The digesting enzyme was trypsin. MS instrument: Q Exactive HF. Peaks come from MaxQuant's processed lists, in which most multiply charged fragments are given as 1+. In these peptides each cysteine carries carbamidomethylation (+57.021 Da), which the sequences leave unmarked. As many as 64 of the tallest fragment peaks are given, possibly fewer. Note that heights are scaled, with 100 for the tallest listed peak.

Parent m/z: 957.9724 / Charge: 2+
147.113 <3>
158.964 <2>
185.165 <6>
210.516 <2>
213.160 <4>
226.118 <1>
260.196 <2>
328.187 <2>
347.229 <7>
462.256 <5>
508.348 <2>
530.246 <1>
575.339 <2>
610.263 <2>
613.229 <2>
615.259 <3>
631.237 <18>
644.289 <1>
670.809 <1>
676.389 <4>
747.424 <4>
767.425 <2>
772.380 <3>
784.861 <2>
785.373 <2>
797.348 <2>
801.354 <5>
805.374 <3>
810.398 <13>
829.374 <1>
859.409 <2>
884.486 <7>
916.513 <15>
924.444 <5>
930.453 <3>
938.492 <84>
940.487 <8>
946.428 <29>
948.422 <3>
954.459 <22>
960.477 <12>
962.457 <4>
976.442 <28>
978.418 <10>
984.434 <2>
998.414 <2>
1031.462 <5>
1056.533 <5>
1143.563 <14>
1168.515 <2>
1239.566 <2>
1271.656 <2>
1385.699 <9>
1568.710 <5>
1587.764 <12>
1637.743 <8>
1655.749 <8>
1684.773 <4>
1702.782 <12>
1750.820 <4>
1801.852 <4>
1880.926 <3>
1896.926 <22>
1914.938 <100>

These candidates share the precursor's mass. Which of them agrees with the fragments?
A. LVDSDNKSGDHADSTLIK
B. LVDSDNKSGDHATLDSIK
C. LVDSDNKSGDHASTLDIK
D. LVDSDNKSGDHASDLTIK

LVDSDNKSGDHATLDSIK, choice B.

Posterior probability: 99%
Fragment ions: y1 (147.113), y2 (260.196), y3 (347.229), y4 (462.256), y5 (575.339), y6 (676.389), y7 (747.424), y8 (884.486), y10 (1056.533), y11 (1143.563), y12 (1271.656), y13 (1385.699), y15 (1587.764), y16 (1702.782), y17 (1801.852), b2 (213.160), b3 (328.187), b5 (530.246), b6 (644.289), b7 (772.380), b8 (859.409), b10 (1031.462), b11 (1168.515), b12 (1239.566), b13^2 (670.809), b15 (1568.710), b15^2 (784.861), b16 (1655.749), y15-H2O^2 (785.373), y16-H2O (1684.773), b16-H2O (1637.743), b17-H2O (1750.820), a2 (185.165), precursor (1914.938)